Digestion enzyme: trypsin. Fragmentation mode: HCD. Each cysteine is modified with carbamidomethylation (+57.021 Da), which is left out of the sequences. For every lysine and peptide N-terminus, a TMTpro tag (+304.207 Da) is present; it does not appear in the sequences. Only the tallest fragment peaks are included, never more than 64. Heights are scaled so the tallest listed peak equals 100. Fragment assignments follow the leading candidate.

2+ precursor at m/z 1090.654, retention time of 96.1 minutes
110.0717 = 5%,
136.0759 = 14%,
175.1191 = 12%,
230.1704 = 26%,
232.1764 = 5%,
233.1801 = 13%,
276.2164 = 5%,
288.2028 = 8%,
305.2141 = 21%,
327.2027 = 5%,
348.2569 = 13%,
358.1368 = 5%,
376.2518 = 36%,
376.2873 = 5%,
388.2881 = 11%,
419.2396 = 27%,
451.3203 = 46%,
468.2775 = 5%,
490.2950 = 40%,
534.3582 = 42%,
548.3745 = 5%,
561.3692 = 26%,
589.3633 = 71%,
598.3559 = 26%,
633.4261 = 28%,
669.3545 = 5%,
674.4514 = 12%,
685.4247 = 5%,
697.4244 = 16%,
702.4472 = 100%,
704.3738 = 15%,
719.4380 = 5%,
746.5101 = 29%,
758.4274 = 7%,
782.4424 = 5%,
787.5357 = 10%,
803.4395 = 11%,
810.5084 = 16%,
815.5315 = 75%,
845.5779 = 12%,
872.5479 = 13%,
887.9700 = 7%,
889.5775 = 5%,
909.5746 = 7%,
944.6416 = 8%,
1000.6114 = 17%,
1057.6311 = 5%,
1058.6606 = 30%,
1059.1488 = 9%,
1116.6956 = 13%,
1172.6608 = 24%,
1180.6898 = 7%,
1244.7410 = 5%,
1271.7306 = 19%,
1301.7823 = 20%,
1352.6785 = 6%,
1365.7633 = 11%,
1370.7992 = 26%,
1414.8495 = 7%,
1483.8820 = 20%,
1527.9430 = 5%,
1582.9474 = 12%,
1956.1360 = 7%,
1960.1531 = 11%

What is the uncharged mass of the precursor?
It is 2179.293 Da, since (m/z − 1.00728) × 2 gives that value.

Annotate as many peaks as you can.
whole tag = 305.2141 | int NVL = 327.2027 | a1 = 348.2569 | int GQGD = 358.1368 | b1 = 376.2518 | y1 = 451.3203 | b2 = 490.2950 | y2-64 = 534.3582 | a3 = 561.3692 | b3 = 589.3633 | y2 = 598.3559 | y3-64 = 633.4261 | a4 = 674.4514 | b4-17 = 685.4247 | y3 = 697.4244 | b4 = 702.4472 | y4-64 = 746.5101 | a5 = 787.5357 | y4 = 810.5084 | b5 = 815.5315 | y5-64 = 845.5779 | b6 = 872.5479 | y5 = 909.5746 | y6-64 = 944.6416 | b7 = 1000.6114 | b8 = 1057.6311 | parent-64^2+ = 1058.6606 | y8-64 = 1116.6956 | b9 = 1172.6608 | y8 = 1180.6898 | b10 = 1271.7306 | y10-64 = 1301.7823 | y10 = 1365.7633 | b11 = 1370.7992 | b12 = 1483.8820 | y12-64 = 1527.9430 | b13 = 1582.9474

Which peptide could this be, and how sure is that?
{"ANVLIGQGDVVLVM(+15.99)K": "99%"}

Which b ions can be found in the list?
b1, b2, b3, b4, b5, b6, b7, b8, b9, b10, b11, b12 and b13.

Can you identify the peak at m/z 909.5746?
Identity of m/z 909.5746: y5 - the last 5 residues (VLVMK), charge 1+.

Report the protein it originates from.
Polymerase basic protein 2 (PB2, A0A7L9GP66, Influenza A), residues 738 to 752.